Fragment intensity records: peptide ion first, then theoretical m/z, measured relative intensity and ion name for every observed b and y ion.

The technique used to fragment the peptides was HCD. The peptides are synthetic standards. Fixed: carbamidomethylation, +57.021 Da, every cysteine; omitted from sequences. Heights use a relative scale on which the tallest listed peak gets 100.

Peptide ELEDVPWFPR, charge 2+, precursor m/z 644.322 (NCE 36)
[175.119,21] y1
[243.134,5] b2
[272.172,17] y2
[419.240,7] y3
[487.203,4] b4
[605.319,6] y4
[702.372,100] y5
[801.441,22] y6
[916.468,19] y7
[1045.510,17] y8

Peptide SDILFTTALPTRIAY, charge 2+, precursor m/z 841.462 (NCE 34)
[182.081,6] y1
[203.066,9] b2
[253.118,4] y2
[316.150,77] b3
[429.234,22] b4
[522.303,7] y4
[576.303,6] b5
[623.351,3] y5
[677.350,2] b6
[720.404,100] y6
[833.488,35] y7
[849.435,2] b8
[904.525,30] y8
[1005.573,34] y9
[1106.620,51] y10
[1253.689,40] y11
[1316.721,2] b12
[1366.773,8] y12

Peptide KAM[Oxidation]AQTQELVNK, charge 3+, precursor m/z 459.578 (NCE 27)
[147.113,14] y1
[174.091,1] b3^2
[200.139,4] b2
[209.610,1] b4^2
[237.158,4] y4^2
[261.156,58] y2
[273.639,15] b5^2
[324.163,22] b6^2
[347.175,19] b3
[360.224,47] y3
[365.708,3] y6^2
[388.192,2] b7^2
[416.232,6] y7^2
[418.212,28] b4
[452.713,7] b8^2
[473.308,57] y4
[546.270,39] b5
[602.351,100] y5
[647.318,21] b6
[730.409,21] y6
[775.377,10] b7
[831.457,15] y7
[904.419,12] b8
[1017.503,3] b9

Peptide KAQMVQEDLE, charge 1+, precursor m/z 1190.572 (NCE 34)
[148.060,2] y1
[200.139,15] b2
[261.145,5] y2
[328.198,38] b3
[459.238,62] b4
[558.307,100] b5
[633.273,7] y5
[686.365,32] b6
[732.341,4] y6
[815.408,30] b7
[930.435,61] b8
[1043.519,24] b9

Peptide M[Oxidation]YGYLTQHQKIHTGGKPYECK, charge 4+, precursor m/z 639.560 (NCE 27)
[147.113,3] y1
[307.143,8] y2
[311.106,15] b2
[348.655,6] y5^2
[368.127,3] b3
[412.702,2] y6^2
[520.247,5] y9^2
[531.191,2] b4
[561.619,5] y14^3
[588.777,3] y10^2
[620.646,3] b16^3
[637.988,11] y16^3
[675.683,23] y17^3
[696.302,11] y5
[709.366,3] y12^2
[730.037,18] y18^3
[749.044,100] y19^3
[750.365,3] b19^3
[758.872,5] b12^2
[773.396,6] y13^2
[803.399,20] y20^3
[841.925,6] y14^2
[881.419,2] y7
[905.954,3] y15^2
[930.465,2] b16^2
[938.440,3] y8
[956.478,3] y16^2
[1039.488,3] y9

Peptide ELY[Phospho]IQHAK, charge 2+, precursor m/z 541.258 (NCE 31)
[147.113,23] y1
[218.150,48] y2
[243.134,11] b2
[355.209,74] y3
[420.194,49] y6^2
[476.736,28] y7^2
[483.267,53] y4
[486.164,8] b3
[596.352,57] y5
[599.248,2] b4
[839.381,100] y6
[935.402,8] b7
[952.465,4] y7

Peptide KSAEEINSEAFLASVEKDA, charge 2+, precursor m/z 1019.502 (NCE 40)
[205.082,8] y2
[216.134,12] b2
[287.171,20] b3
[333.177,100] y3
[416.214,20] b4
[462.219,36] y4
[494.733,12] b9^2
[530.251,28] b10^2
[545.257,48] b5
[561.288,8] y5
[603.786,4] b11^2
[648.320,20] y6
[658.341,36] b6
[719.357,12] y7
[772.384,24] b7
[832.441,8] y8
[859.416,16] b8
[988.458,24] b9
[1059.495,76] b10
[1206.564,32] b11

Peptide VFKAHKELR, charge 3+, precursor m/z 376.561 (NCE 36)
[175.119,68] y1
[288.203,73] y2
[341.703,59] y5^2
[377.222,18] y6^2
[417.246,34] y3
[441.269,18] y7^2
[514.804,3] y8^2
[545.341,81] y4
[682.399,56] y5
[753.437,100] y6

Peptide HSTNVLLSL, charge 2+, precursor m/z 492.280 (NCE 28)
[110.071,4] H immonium
[132.102,20] y1
[219.134,81] y2
[225.098,4] b2
[270.132,6] b5^2
[326.674,21] b6^2
[332.218,6] y3
[383.216,6] b7^2
[426.732,7] b8^2
[440.189,12] b4
[539.257,89] b5
[652.341,100] b6
[765.425,44] b7
[852.457,7] b8

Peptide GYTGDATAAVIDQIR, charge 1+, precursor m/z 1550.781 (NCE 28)
[175.119,8] y1
[416.262,100] y3
[531.289,3] y4
[737.310,2] b8
[743.441,4] y6
[814.478,4] y7
[907.416,6] b10
[1020.500,3] b11
[1057.600,97] y10
[1135.527,2] b12
[1172.627,2] y11
[1229.648,2] y12
[1330.696,3] y13
[1376.669,6] b14

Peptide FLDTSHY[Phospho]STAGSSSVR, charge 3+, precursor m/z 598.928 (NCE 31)
[175.119,8] y1
[261.160,15] b2
[274.187,2] y2
[351.166,3] b6^2
[361.219,4] y3
[376.187,5] b3
[448.251,11] y4
[535.283,13] y5
[592.305,50] y6
[616.259,22] y11^2
[659.775,17] y12^2
[663.342,25] y7
[710.299,20] y13^2
[764.390,10] y8
[767.812,100] y14^2
[824.354,26] y15^2
[851.422,17] y9
[944.355,2] b7
[1031.387,1] b8
[1094.451,13] y10
[1132.435,2] b9

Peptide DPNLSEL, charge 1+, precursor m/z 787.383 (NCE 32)
[213.087,29] b2
[327.130,100] b3
[348.177,4] y3
[440.214,50] b4
[527.246,18] b5
[656.289,8] b6